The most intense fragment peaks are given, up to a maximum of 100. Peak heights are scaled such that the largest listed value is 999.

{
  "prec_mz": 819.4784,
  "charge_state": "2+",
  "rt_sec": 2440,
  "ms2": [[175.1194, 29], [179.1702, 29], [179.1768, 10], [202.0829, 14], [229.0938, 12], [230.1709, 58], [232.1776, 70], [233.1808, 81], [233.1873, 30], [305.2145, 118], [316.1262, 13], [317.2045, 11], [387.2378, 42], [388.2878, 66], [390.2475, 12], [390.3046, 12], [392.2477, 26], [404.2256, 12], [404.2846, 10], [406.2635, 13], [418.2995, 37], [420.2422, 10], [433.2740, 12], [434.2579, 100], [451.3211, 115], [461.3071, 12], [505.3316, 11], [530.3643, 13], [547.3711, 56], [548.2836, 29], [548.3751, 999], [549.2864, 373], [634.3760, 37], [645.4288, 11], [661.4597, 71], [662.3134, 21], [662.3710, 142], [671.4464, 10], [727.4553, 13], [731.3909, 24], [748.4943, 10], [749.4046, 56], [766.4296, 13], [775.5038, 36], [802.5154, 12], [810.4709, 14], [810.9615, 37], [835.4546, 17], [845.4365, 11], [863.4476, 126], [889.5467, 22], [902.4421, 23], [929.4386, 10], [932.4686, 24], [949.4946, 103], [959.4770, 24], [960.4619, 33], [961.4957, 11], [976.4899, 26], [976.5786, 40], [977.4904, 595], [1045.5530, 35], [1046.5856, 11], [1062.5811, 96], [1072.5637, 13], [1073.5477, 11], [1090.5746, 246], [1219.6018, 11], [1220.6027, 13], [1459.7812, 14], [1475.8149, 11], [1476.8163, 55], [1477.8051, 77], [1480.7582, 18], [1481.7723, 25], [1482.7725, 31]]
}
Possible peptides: {"(tmtpro)-EDISNNIPK(tmtpro)": "almost certain, 99%"}
Modified residues: a TMTpro tag on the N-terminus and a TMTpro tag on K9; Chemical formula: C59[13C]14H122N14[15N]4O23; Calculated monoisotopic mass: 1636.9281 Da; Mass error: +8.6 ppm
Peak assignments: int SN at 202.0829; int NN at 229.0938; tag ion at 305.2145; int SNN at 316.1262; a(1) at 406.2635; b(1) at 434.2579; y(1) at 451.3211; y(2)-18 at 530.3643; y(2) at 548.3751; b(2) at 549.2864; a(3) at 634.3760; y(3) at 661.4597; b(3) at 662.3710; b(4)-18 at 731.3909; b(4) at 749.4046; y(4) at 775.5038; p-18^2 at 810.4709; p-17^2 at 810.9615; a(5) at 835.4546; b(5)-18 at 845.4365; b(5) at 863.4476; y(5) at 889.5467; a(6) at 949.4946; b(6)-18 at 959.4770; b(6)-17 at 960.4619; y(6) at 976.5786; b(6) at 977.4904; a(7) at 1062.5811; b(7)-18 at 1072.5637; b(7)-17 at 1073.5477; b(7) at 1090.5746

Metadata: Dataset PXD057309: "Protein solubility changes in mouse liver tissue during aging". Sample from Mus musculus. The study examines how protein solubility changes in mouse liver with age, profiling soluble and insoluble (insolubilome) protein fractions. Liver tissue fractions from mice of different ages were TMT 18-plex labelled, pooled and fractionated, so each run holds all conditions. Experimental condition: run type: fraction series; material: liver; fraction: 31. Protease for the digest: trypsin. How were the spectra acquired? On Orbitrap Exploris 480, using HCD.